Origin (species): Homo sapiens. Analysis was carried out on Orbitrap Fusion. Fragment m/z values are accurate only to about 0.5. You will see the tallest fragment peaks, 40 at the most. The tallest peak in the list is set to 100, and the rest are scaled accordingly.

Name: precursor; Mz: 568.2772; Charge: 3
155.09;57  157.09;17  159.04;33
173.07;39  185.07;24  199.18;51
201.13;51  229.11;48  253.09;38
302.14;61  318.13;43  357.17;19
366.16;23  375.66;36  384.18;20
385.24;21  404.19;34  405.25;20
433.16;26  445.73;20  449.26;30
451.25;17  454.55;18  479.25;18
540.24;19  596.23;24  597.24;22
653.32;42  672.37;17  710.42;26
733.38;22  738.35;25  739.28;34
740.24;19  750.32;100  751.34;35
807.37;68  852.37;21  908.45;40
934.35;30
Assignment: LLDHMQNTPGFMYK[Label:13C(6)15N(2)]
P(correct): 99%
Molecular formula: C70[13C]6H115N17[15N]2O21S2; Error: -0.0 ppm; Bond coverage: 11 of 13; Species: Homo sapiens
Assignments:
ion	m/z
y1	155.09
a2	199.18
y2	318.13
y6^2	375.66
y3	449.26
a4	451.25
y11^3	454.55
b4	479.25
y4	596.23
y5	653.32
y11-H2O^2	672.37
y6-NH3	733.38
b6	738.35
y12^2	739.28
y6	750.32
y6 M+1	751.34
b7	852.37